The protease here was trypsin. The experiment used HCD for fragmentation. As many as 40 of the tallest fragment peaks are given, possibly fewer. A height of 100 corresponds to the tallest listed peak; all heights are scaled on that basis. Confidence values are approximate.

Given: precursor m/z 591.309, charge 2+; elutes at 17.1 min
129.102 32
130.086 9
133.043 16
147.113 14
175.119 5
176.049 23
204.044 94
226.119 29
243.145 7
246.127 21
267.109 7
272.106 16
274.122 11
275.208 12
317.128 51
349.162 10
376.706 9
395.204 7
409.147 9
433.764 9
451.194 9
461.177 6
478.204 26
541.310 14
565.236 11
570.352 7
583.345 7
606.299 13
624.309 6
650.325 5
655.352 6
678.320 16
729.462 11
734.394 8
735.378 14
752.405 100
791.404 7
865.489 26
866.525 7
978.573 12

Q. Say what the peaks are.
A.
* 147.113 = y1
* 275.208 = y2
* 541.310 = y4
* 655.352 = y5
* 752.405 = y6
* 376.706 = y6++
* 865.489 = y7
* 978.573 = y8
* 204.044 = b1
* 317.128 = b2
* 129.102 = y1-H2O
* 130.086 = y1-NH3
* 734.394 = y6-H2O
* 735.378 = y6-NH3
* 176.049 = a1
* 267.109 = int(HE)
* 349.162 = int(PNH)
* 395.204 = int(HEK)
* 478.204 = int(PNHE)
* 606.299 = int(PNHEK)
* 133.043 = imm. C(cam)

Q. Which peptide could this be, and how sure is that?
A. [Carbamyl]-C[Carbamidomethyl]IIPNHEKK (almost certain, 99%)

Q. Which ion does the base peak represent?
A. Identity of m/z 752.405: y6 - the last 6 residues (PNHEKK), charge 1+.

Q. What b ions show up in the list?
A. b1 and b2.

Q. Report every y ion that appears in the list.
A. y1, y2, y4, y5, y6, y7 and y8.